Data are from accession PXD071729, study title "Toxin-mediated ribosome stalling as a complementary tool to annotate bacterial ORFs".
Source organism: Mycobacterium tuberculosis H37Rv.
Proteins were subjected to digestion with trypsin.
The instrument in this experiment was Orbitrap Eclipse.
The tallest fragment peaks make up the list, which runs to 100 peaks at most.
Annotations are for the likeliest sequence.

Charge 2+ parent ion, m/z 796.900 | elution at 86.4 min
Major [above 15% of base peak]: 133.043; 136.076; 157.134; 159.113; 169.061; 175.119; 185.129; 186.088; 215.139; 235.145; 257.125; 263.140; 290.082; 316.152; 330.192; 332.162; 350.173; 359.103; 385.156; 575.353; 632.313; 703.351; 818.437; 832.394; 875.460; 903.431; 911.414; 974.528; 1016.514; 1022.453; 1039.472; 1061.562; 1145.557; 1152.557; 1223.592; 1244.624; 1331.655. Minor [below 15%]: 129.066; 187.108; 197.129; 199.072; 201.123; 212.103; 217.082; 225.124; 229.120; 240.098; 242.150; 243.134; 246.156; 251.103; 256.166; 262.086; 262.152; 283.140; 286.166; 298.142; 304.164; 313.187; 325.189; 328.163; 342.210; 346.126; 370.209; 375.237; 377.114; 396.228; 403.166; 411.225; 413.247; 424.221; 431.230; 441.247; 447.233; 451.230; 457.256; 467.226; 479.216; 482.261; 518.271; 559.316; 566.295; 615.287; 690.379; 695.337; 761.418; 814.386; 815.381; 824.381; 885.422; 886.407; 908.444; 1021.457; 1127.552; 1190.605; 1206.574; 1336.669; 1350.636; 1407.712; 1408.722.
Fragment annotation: 175.119 y(1) +R, 304.164 y(2) +E, 467.226 y(3) +Y, 566.295 y(4) +V, 695.337 y(5) +E, 824.381 y(6) +E, 911.414 y(7) +S, 1039.472 y(8) +Q, 1152.557 y(9) +L, 1223.592 y(10) +A, 1336.669 y(11) +I, 1407.712 y(12) +A, 186.088 b(2) +GQ, 257.125 b(3) +A, 370.209 b(4) +I, 441.247 b(5) +A, 1021.457 y(8)-H2O, 1022.453 y(8)-NH3, 1206.574 y(10)-NH3, 169.061 b(2)-NH3, 240.098 b(3)-NH3, 424.221 b(5)-NH3, 256.166 int AIA, 313.187 int QAI, 346.126 int SEE, 136.076 imm. Y, 1408.722 y(12) iso1
Call: GQAIALQSEEVYER [very high, 99%]
Bonds covered: 12 of 13 | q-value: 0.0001 | Protein's organism: Mycobacterium tuberculosis | Observed mass: 1591.785 Da
Probable co-eluting peptide: EIC(cam)ESVGGADTVLSR (2+), giving 243.134 b(2), 262.152 y(2), 375.237 y(3), 403.166 b(3), 575.353 y(5), 690.379 y(6), 761.418 y(7), 818.437 y(8), 875.460 y(9), 974.528 y(10), 1061.562 y(11), 1190.605 y(12), 1350.636 y(13)